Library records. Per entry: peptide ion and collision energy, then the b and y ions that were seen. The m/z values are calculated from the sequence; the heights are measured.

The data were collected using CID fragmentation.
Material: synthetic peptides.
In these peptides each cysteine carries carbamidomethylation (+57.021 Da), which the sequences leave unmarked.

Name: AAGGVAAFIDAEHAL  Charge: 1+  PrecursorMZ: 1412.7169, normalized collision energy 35
mz 1281.622 intens 100 "b14"
mz 1210.585 intens 58 "b13"
mz 1270.643 intens 16 "y13"
mz 1073.526 intens 9 "b12"
mz 915.457 intens 8 "y8"
mz 1057.531 intens 8 "y10"
mz 986.494 intens 7 "y9"
mz 655.305 intens 6 "y6"
mz 768.389 intens 5 "y7"
mz 540.278 intens 5 "y5"
mz 873.446 intens 5 "b10"
mz 1213.621 intens 4 "y12"
mz 944.484 intens 4 "b11"
mz 758.420 intens 3 "b9"
mz 645.336 intens 2 "b8"
mz 1156.600 intens 2 "y11"
mz 1341.680 intens 1 "y14"
mz 498.267 intens 1 "b7"
mz 427.230 intens 1 "b6"
mz 469.241 intens 1 "y4"

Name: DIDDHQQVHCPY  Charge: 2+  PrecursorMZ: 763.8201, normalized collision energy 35
mz 624.757 intens 100 "b10++"
mz 1248.506 intens 86 "b10"
mz 1088.476 intens 83 "b9"
mz 951.417 intens 74 "b8"
mz 279.134 intens 57 "y2"
mz 439.165 intens 51 "y3"
mz 576.224 intens 44 "y4"
mz 706.307 intens 44 "y11++"
mz 649.765 intens 36 "y10++"
mz 673.283 intens 31 "b11++"
mz 724.290 intens 29 "b6"
mz 592.251 intens 26 "y9++"
mz 852.348 intens 26 "b7"
mz 544.741 intens 22 "b9++"
mz 534.738 intens 18 "y8++"
mz 596.231 intens 13 "b5"
mz 803.350 intens 13 "y6"
mz 675.292 intens 12 "y5"
mz 931.409 intens 10 "y7"
mz 1068.468 intens 7 "y8"
mz 1298.522 intens 4 "y10"
mz 1183.495 intens 2 "y9"
mz 459.172 intens 2 "b4"
mz 1345.559 intens 1 "b11"
mz 229.118 intens 1 "b2"
mz 344.145 intens 1 "b3"
mz 476.212 intens 1 "b8++"
mz 466.208 intens 1 "y7++"

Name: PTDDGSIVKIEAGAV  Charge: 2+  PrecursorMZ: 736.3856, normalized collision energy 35
mz 786.472 intens 100 "y8"
mz 687.404 intens 93 "y7"
mz 785.368 intens 86 "b8"
mz 677.846 intens 83 "b14++"
mz 429.162 intens 56 "b4"
mz 1155.589 intens 49 "b11"
mz 686.299 intens 47 "b7"
mz 1043.609 intens 43 "y11"
mz 1026.547 intens 34 "b10"
mz 899.556 intens 32 "y9"
mz 913.463 intens 27 "b9"
mz 1226.626 intens 26 "b12"
mz 314.135 intens 22 "b3"
mz 1273.663 intens 22 "y13"
mz 613.817 intens 21 "b12++"
mz 573.215 intens 18 "b6"
mz 642.328 intens 16 "b13++"
mz 986.588 intens 14 "y10"
mz 1158.636 intens 14 "y12"
mz 486.183 intens 13 "b5"
mz 559.309 intens 13 "y6"
mz 317.182 intens 10 "y4"
mz 457.235 intens 10 "b9++"
mz 578.298 intens 9 "b11++"
mz 1283.648 intens 9 "b13"
mz 446.225 intens 7 "y5"
mz 1374.711 intens 6 "y14"
mz 513.777 intens 5 "b10++"
mz 1354.685 intens 4 "b14"
mz 522.308 intens 2 "y11++"
mz 637.335 intens 2 "y13++"
mz 246.145 intens 2 "y3"
mz 450.282 intens 2 "y9++"
mz 579.822 intens 1 "y12++"
mz 344.205 intens 1 "y7++"

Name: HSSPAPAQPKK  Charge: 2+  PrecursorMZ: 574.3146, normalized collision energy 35
mz 776.369 intens 100 "b8"
mz 923.531 intens 96 "y9"
mz 480.220 intens 54 "b5"
mz 836.499 intens 48 "y8"
mz 1001.516 intens 44 "b10"
mz 372.261 intens 35 "y3"
mz 668.409 intens 29 "y6"
mz 1010.563 intens 28 "y10"
mz 501.262 intens 27 "b10++"
mz 312.130 intens 23 "b3"
mz 739.446 intens 21 "y7"
mz 500.319 intens 14 "y4"
mz 873.421 intens 12 "b9"
mz 418.753 intens 11 "y8++"
mz 225.098 intens 7 "b2"
mz 409.183 intens 6 "b4"
mz 370.227 intens 5 "y7++"

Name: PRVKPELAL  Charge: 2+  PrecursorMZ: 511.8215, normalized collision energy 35
mz 446.274 intens 100 "b8++"
mz 410.756 intens 57 "b7++"
mz 481.325 intens 28 "b4"
mz 707.420 intens 13 "b6"
mz 542.318 intens 9 "y5"
mz 354.214 intens 8 "b6++"
mz 254.161 intens 7 "b2"
mz 820.504 intens 7 "b7"
mz 353.230 intens 4 "b3"
mz 203.139 intens 3 "y2"
mz 891.541 intens 2 "b8"
mz 769.482 intens 2 "y7"
mz 316.223 intens 2 "y3"
mz 463.295 intens 1 "y8++"
mz 445.266 intens 1 "y4"
mz 578.377 intens 1 "b5"
mz 289.692 intens 1 "b5++"
mz 670.413 intens 1 "y6"
mz 241.166 intens 1 "b4++"
mz 385.245 intens 1 "y7++"
mz 925.583 intens 1 "y8"

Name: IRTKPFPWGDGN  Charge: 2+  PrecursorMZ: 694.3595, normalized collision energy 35
mz 599.822 intens 100 "b10++"
mz 743.456 intens 48 "b6"
mz 645.263 intens 41 "y6"
mz 499.335 intens 30 "b4"
mz 628.333 intens 29 "b11++"
mz 889.384 intens 16 "y8"
mz 637.817 intens 12 "y11++"
mz 513.798 intens 9 "b8++"
mz 1026.588 intens 6 "b8"
mz 270.192 intens 5 "b2"
mz 840.509 intens 4 "b7"
mz 542.309 intens 4 "b9++"
mz 596.388 intens 3 "b5"
mz 548.210 intens 3 "y5"
mz 1118.526 intens 3 "y10"
mz 792.331 intens 2 "y7"
mz 362.131 intens 2 "y4"
mz 1017.479 intens 2 "y9"
mz 509.243 intens 2 "y9++"
mz 420.758 intens 2 "b7++"
mz 1083.610 intens 2 "b9"
mz 371.240 intens 2 "b3"
mz 559.767 intens 2 "y10++"
mz 1255.658 intens 1 "b11"
mz 372.232 intens 1 "b6++"
mz 1274.628 intens 1 "y11"
mz 1198.637 intens 1 "b10"
mz 305.109 intens 1 "y3"

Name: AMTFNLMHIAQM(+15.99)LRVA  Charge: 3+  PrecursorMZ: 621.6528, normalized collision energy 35
mz 605.344 intens 100 "y5"
mz 830.937 intens 87 "y14++"
mz 837.917 intens 85 "b14++"
mz 887.452 intens 42 "b15++"
mz 706.879 intens 28 "y12++"
mz 565.244 intens 27 "b5"
mz 565.778 intens 27 "b10++"
mz 703.325 intens 20 "b12++"
mz 527.795 intens 19 "y9++"
mz 733.403 intens 19 "y6"
mz 780.413 intens 18 "y13++"
mz 530.259 intens 13 "b9++"
mz 345.224 intens 10 "y3"
mz 649.857 intens 10 "y11++"
mz 804.440 intens 9 "y7"
mz 459.266 intens 9 "y8++"
mz 458.309 intens 8 "y4"
mz 1054.583 intens 8 "y9"
mz 203.085 intens 5 "b2"
mz 1130.549 intens 5 "b10"
mz 759.867 intens 5 "b13++"
mz 451.201 intens 5 "b4"
mz 1059.511 intens 4 "b9"
mz 809.368 intens 4 "b7"
mz 367.205 intens 3 "y6++"
mz 896.457 intens 3 "y15++"
mz 189.123 intens 2 "y2"
mz 303.176 intens 2 "y5++"
mz 946.427 intens 2 "b8"
mz 304.133 intens 2 "b3"
mz 402.723 intens 1 "y7++"
mz 917.524 intens 1 "y8"

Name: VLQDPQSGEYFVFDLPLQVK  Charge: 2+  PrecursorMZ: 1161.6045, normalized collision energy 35
mz 933.985 intens 100 "y16++"
mz 959.556 intens 79 "y8"
mz 584.377 intens 72 "y5"
mz 1363.653 intens 41 "b12"
mz 697.461 intens 36 "y6"
mz 1738.832 intens 36 "b15"
mz 1058.625 intens 34 "y9"
mz 1205.693 intens 32 "y10"
mz 1368.756 intens 30 "y11"
mz 1055.528 intens 26 "y18++"
mz 812.488 intens 26 "y7"
mz 1117.516 intens 23 "b10"
mz 1554.820 intens 21 "y13"
mz 954.453 intens 21 "b9"
mz 1264.584 intens 20 "b11"
mz 1625.748 intens 18 "b14"
mz 1866.964 intens 15 "y16"
mz 991.499 intens 13 "y17++"
mz 1641.852 intens 13 "y14"
mz 1510.721 intens 13 "b13"
mz 1497.799 intens 12 "y12"
mz 456.245 intens 7 "b4"
mz 1981.991 intens 6 "y17"
mz 768.389 intens 6 "b7"
mz 825.410 intens 6 "b8"
mz 681.357 intens 6 "b6"
mz 374.240 intens 3 "y3"
mz 1769.911 intens 2 "y15"
mz 487.324 intens 2 "y4"
mz 1835.885 intens 2 "b16"
mz 1948.969 intens 1 "b17"
mz 749.403 intens 1 "y12++"
mz 553.298 intens 1 "b5"
mz 603.350 intens 1 "y10++"
mz 1112.070 intens 1 "y19++"
mz 341.218 intens 1 "b3"
mz 821.430 intens 1 "y14++"

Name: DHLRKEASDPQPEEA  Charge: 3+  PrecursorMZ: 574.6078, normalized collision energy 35
mz 639.315 intens 100 "b11++"
mz 752.363 intens 92 "b13++"
mz 816.884 intens 60 "b14++"
mz 445.193 intens 33 "y4"
mz 526.760 intens 26 "b9++"
mz 670.304 intens 7 "y6"
mz 687.842 intens 4 "b12++"
mz 219.098 intens 3 "y2"
mz 1052.512 intens 2 "b9"
mz 735.365 intens 1 "y13++"
mz 650.373 intens 1 "b5"
mz 469.246 intens 1 "b8++"
mz 348.140 intens 1 "y3"
mz 425.730 intens 1 "b7++"
mz 366.177 intens 1 "b3"
mz 678.823 intens 1 "y12++"
mz 253.093 intens 1 "b2"
mz 522.278 intens 1 "b4"
mz 785.331 intens 1 "y7"
mz 390.212 intens 1 "b6++"
mz 803.895 intens 1 "y14++"
mz 850.453 intens 1 "b7"
mz 600.773 intens 1 "y11++"
mz 779.416 intens 1 "b6"
mz 325.690 intens 1 "b5++"
mz 937.485 intens 1 "b8"
mz 1149.565 intens 1 "b10"
mz 1072.443 intens 1 "y10"
mz 573.251 intens 1 "y5"
mz 575.286 intens 1 "b10++"

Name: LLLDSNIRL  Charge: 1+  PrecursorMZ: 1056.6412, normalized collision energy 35
mz 602.362 intens 100 "y5"
mz 943.557 intens 99 "y8"
mz 925.547 intens 20 "b8"
mz 717.389 intens 4 "y6"
mz 769.445 intens 4 "b7"
mz 656.361 intens 4 "b6"
mz 401.287 intens 2 "y3"
mz 455.286 intens 2 "b4"
mz 515.330 intens 2 "y4"
mz 830.473 intens 2 "y7"
mz 542.318 intens 1 "b5"
mz 340.259 intens 1 "b3"

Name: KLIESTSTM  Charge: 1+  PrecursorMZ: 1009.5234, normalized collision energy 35
mz 860.472 intens 100 "b8"
mz 759.425 intens 53 "b7"
mz 672.393 intens 43 "b6"
mz 484.313 intens 21 "b4"
mz 571.345 intens 17 "b5"
mz 768.344 intens 11 "y7"
mz 655.260 intens 9 "y6"
mz 881.428 intens 6 "y8"
mz 526.218 intens 6 "y5"
mz 355.270 intens 4 "b3"
mz 338.138 intens 2 "y3"
mz 439.186 intens 1 "y4"

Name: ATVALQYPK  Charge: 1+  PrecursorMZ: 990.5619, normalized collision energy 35
mz 747.404 intens 100 "b7"
mz 407.229 intens 59 "y3"
mz 648.372 intens 49 "y5"
mz 719.409 intens 42 "y6"
mz 535.287 intens 36 "y4"
mz 844.456 intens 29 "b8"
mz 584.340 intens 25 "b6"
mz 456.282 intens 21 "b5"
mz 343.198 intens 14 "b4"
mz 818.477 intens 12 "y7"
mz 919.525 intens 3 "y8"

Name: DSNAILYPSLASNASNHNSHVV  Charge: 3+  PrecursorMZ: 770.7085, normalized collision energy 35
mz 905.448 intens 100 "y17++"
mz 961.990 intens 57 "y18++"
mz 848.906 intens 53 "y16++"
mz 997.508 intens 13 "y19++"
mz 388.146 intens 10 "b4"
mz 614.314 intens 9 "b6"
mz 501.230 intens 9 "b5"
mz 675.331 intens 7 "y13++"
mz 718.847 intens 6 "y14++"
mz 1047.485 intens 6 "b20++"
mz 878.418 intens 5 "b17++"
mz 806.390 intens 5 "y7"
mz 583.271 intens 5 "y11++"
mz 961.463 intens 5 "b9"
mz 692.347 intens 4 "y6"
mz 964.460 intens 3 "y9"
mz 555.289 intens 3 "y5"
mz 1054.530 intens 3 "y20++"
mz 317.109 intens 3 "b3"
mz 935.440 intens 2 "b18++"
mz 1078.502 intens 2 "y10"
mz 1165.534 intens 2 "y11"
mz 893.422 intens 2 "y8"
mz 441.246 intens 2 "y4"
mz 777.378 intens 2 "b7"
mz 1145.584 intens 1 "b11"
mz 874.430 intens 1 "b8"
mz 1236.572 intens 1 "y12"
mz 1074.547 intens 1 "b10"
mz 217.155 intens 1 "y2"
mz 447.215 intens 1 "y8++"
mz 354.214 intens 1 "y3"
mz 278.148 intens 1 "y5++"
mz 1232.616 intens 1 "b12"
mz 1436.688 intens 1 "y14"
mz 1696.804 intens 1 "y16"
mz 1346.659 intens 1 "b13"

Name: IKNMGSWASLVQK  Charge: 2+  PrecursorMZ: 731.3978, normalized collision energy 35
mz 1220.609 intens 100 "y11"
mz 975.472 intens 90 "b9"
mz 975.526 intens 90 "y9"
mz 674.856 intens 59 "y12++"
mz 1187.624 intens 32 "b11"
mz 1106.566 intens 31 "y10"
mz 645.393 intens 29 "y6"
mz 831.472 intens 26 "y7"
mz 888.440 intens 22 "b8"
mz 918.504 intens 21 "y8"
mz 487.270 intens 20 "b4"
mz 487.324 intens 20 "y4"
mz 574.356 intens 20 "y5"
mz 488.239 intens 18 "b9++"
mz 488.267 intens 18 "y9++"
mz 1088.556 intens 14 "b10"
mz 631.323 intens 13 "b6"
mz 1315.683 intens 13 "b12"
mz 817.403 intens 11 "b7"
mz 374.240 intens 11 "y3"
mz 658.345 intens 10 "b12++"
mz 242.186 intens 9 "b2"
mz 275.171 intens 9 "y2"
mz 356.229 intens 8 "b3"
mz 544.291 intens 6 "b5"
mz 610.808 intens 3 "y11++"
mz 416.240 intens 2 "y7++"
mz 316.165 intens 1 "b6++"
mz 1348.704 intens 1 "y12"
mz 323.200 intens 1 "y6++"